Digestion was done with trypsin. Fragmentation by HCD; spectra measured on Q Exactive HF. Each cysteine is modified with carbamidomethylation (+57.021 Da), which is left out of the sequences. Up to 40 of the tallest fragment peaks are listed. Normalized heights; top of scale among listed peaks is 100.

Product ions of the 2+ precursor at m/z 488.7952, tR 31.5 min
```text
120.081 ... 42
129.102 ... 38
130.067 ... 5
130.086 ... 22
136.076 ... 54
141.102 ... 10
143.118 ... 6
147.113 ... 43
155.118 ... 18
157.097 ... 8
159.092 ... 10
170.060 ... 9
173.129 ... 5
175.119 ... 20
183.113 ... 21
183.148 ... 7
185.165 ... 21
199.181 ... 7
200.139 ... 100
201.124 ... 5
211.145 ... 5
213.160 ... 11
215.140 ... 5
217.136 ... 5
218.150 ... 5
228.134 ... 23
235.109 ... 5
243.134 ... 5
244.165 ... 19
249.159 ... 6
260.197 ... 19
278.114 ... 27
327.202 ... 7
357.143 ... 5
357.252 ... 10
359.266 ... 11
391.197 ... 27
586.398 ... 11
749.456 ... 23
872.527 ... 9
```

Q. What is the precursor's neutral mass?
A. 975.576 Da, from (m/z − 1.00728) × 2.

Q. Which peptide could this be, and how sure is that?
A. NLYNIVIK
Assignment confidence: probable, 95%

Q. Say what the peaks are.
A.
- y1, 147.113
- y2, 260.197
- y3, 359.266
- y5, 586.398
- y6, 749.456
- b2, 228.134
- b3, 391.197
- y1-18, 129.102
- y1-17, 130.086
- a2, 200.139
- int. IV-28, 185.165
- int. IV, 213.160
- int. YN, 278.114
- int. NIV, 327.202
- imm(Y), 136.076

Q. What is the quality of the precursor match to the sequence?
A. The computed m/z is 488.7949; the error is therefore +0.5 ppm.